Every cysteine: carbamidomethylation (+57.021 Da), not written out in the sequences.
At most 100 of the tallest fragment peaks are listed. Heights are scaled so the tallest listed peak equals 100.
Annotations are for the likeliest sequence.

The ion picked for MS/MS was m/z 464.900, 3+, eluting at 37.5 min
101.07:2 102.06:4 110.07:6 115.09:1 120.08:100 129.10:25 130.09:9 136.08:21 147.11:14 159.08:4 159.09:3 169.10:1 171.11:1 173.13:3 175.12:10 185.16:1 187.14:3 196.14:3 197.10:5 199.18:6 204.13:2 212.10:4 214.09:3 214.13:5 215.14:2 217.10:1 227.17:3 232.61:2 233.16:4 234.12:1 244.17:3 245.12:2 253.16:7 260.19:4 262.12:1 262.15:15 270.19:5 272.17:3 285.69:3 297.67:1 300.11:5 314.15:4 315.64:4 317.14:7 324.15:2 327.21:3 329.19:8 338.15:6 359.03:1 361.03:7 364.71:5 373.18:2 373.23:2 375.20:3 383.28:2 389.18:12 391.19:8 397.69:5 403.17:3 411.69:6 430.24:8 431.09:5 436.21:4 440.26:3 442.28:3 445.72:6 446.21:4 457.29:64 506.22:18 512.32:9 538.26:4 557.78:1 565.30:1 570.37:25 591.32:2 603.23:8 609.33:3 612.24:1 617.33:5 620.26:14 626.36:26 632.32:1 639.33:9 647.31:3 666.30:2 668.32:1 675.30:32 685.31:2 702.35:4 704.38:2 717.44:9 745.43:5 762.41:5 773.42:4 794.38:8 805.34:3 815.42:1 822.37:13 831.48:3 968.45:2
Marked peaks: 175.12 -> y1, 262.15 -> y2, 391.19 -> y3, 506.22 -> y4, 620.26 -> y5, 270.19 -> b2, 383.28 -> b3, 512.32 -> b4, 626.36 -> b5, 773.42 -> b6, 245.12 -> y2-NH3, 373.18 -> y3-H2O, 603.23 -> y5-NH3, 253.16 -> b2-NH3, 609.33 -> b5-NH3, 745.43 -> a6, 102.06 -> Imm-E, 120.08 -> Imm-F
Peptide candidates:
  LRLENFNDESR (firm)
PTMs: none; Elemental formula: C58H93N19O21; Intensity explained: 34%; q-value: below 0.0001; Protein match: Replication protein A subunit (A0A7M7PZZ0); Position in protein: 564-574; Taxon: Nasonia vitripennis
Probably mixed in: CRFPNFIGRPK, charge 3, m/z 464.58; its peaks: 147.11 -> y1, 244.17 -> y2, 317.14 -> b2, 457.29 -> y4, 570.37 -> y5, 675.30 -> b5, 717.44 -> y6, 822.37 -> b6, 831.48 -> y7

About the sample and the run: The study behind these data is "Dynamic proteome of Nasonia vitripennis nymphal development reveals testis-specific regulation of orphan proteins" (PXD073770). The biological material was derived from Nasonia vitripennis. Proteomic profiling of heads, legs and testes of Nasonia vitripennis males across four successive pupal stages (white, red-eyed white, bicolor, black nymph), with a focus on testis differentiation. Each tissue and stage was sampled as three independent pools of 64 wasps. Digestion protease: trypsin. Data acquired on Q Exactive HF.